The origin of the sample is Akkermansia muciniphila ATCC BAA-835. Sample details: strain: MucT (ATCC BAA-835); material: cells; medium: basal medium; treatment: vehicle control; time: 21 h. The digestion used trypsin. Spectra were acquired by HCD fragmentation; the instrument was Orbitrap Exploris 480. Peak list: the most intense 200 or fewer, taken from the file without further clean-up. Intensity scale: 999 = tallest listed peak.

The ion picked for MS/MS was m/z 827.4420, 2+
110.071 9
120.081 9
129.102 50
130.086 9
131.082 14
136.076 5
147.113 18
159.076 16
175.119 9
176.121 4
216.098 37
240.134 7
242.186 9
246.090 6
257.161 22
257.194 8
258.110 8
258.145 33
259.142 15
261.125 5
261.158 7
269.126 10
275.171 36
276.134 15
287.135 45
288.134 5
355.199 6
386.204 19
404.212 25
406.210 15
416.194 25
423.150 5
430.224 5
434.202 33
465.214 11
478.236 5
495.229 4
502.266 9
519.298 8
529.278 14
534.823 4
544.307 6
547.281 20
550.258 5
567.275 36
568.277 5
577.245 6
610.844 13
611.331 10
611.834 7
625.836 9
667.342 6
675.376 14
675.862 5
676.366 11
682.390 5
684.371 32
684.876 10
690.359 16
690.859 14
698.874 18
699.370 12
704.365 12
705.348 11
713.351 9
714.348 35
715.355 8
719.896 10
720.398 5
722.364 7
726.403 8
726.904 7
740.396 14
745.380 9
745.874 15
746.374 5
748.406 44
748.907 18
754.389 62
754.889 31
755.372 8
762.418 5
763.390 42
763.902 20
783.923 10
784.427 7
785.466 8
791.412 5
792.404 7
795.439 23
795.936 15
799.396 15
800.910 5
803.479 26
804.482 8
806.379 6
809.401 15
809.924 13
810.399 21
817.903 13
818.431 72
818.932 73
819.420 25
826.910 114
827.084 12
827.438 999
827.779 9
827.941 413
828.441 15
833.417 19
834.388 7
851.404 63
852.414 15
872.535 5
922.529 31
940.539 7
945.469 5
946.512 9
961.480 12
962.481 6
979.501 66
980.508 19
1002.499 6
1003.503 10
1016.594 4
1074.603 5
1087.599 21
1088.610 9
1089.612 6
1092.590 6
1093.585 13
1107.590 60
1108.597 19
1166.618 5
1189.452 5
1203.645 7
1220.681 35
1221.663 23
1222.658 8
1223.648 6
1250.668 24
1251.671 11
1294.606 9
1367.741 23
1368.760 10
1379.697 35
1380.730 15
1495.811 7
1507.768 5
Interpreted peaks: 147.113 y1+ +K, 275.171 y2+ +Q, 404.212 y3+ +E, 567.275 y4+ +Y, 714.348 y5+ +F, 851.404 y6+ +H, 979.501 y7+ +K, 1107.590 y8+ +K, 1220.681 y9+ +L, 610.844 y9++, 1367.741 y10+ +F, 684.371 y10++, 719.896 y11++ +A, 1495.811 y12+ +G, 748.406 y12++, 783.923 y13++ +A, 159.076 b2+ +SA, 216.098 b3+ +G, 287.135 b4+ +A, 434.202 b5+ +F, 547.281 b6+ +L, 675.376 b7+ +K, 803.479 b8+ +K, 940.539 b9+ +H, 1087.599 b10+ +F, 544.307 b10++, 1250.668 b11+ +Y, 625.836 b11++, 1379.697 b12+ +E, 690.359 b12++, 1507.768 b13+ +Q, 754.389 b13++, 129.102 y1-H2O+, 130.086 y1-NH3+, 257.161 y2-H2O+, 258.145 y2-NH3+, 386.204 y3-H2O+, 550.258 y4-NH3+, 834.388 y6-NH3+, 961.480 y7-H2O+, 1203.645 y9-NH3+, 675.862 y10-NH3++, 269.126 b4-H2O+, 416.194 b5-H2O+, 529.278 b6-H2O+, 785.466 b8-H2O+, 922.529 b9-H2O+, 745.380 b13-H2O++, 745.874 b13-NH3++, 131.082 a2+, 259.142 a4+, 406.210 a5+, 818.431 prec-H2O++, 827.438 prec++, 242.186 int LK, 258.110 int EQ, 261.158 int FL, 276.134 int GAF, 110.071 H immonium, 120.081 F immonium, 136.076 Y immonium, 568.277 y4+ iso1, 684.876 y10++ iso1, 690.859 b12++ iso1, 715.355 y5+ iso1, 720.398 y11++ iso1, 746.374 b13-NH3++ iso1, 748.907 y12++ iso1, 754.889 b13++ iso1, 784.427 y13++ iso1, 804.482 b8+ iso1, 818.932 prec-H2O++ iso1, 827.941 prec++ iso1, 828.441 prec++ iso2, 852.414 y6+ iso1, 962.481 y7-H2O+ iso1, 980.508 y7+ iso1, 1088.610 b10+ iso1, 1089.612 b10+ iso2, 1108.597 y8+ iso1, 1251.671 b11+ iso1
Proposed peptide: SAGAFLKKHFYEQK
Probability correct: 0.99
Modifications: none; Elemental formula: C78H116N20O20; Calculated monoisotopic mass: 1652.8675 Da; Mass error: +1.2 ppm; Matched intensity: 80%; Protein's organism: Akkermansia muciniphila; Measured neutral mass: 1652.869 Da; Order not fixed by the main ion series: none